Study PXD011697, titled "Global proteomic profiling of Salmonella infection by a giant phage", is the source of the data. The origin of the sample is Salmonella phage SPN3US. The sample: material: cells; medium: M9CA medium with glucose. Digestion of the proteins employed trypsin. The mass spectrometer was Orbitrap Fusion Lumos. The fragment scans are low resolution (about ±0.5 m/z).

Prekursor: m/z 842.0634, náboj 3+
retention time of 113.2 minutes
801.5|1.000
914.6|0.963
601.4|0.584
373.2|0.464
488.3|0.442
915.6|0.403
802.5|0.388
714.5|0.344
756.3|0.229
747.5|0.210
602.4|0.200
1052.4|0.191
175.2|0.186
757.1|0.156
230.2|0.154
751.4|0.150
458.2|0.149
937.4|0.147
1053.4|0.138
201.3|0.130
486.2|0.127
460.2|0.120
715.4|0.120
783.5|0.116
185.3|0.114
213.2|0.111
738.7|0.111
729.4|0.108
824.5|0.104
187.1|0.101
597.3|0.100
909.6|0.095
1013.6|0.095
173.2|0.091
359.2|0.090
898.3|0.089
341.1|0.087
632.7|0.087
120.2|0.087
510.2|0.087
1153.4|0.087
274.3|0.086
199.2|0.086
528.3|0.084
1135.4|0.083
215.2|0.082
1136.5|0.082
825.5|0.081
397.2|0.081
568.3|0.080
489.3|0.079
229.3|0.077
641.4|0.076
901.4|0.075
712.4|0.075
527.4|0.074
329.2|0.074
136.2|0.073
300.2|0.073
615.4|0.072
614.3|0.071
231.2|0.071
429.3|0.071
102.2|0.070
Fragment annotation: 175.2 is y(1) +R | 274.3 is y(2) +V | 488.3 is y(4) +DV | 601.4 is y(5) +L | 714.5 is y(6) +L | 801.5 is y(7) +S | 914.6 is y(8) +L | 1013.6 is y(9) +V | 486.2 is b(4) | 614.3 is b(5) +Q | 751.4 is b(6) +H | 937.4 is b(7) +W | 1052.4 is b(8) +D | 1153.4 is b(9) +T | 783.5 is y(7)-H2O | 1135.4 is b(9)-H2O | 632.7 is b(10)-H2O^2 | 747.5 is b(12)-H2O^2 | 187.1 is y(3)^2 or b(3)^2 | 373.2 is b(3) or y(3) | 756.3 is b(12)^2 or y(19)^3 | 489.3 is y(4) isotope | 602.4 is y(5) isotope | 715.4 is y(6) isotope | 802.5 is y(7) isotope | 915.6 is y(8) isotope | 1053.4 is b(8) isotope
Ranked matches: {"C[+39.9949]DNLQHWDTENDVLSLLDVVR": "more likely than not, 65%"}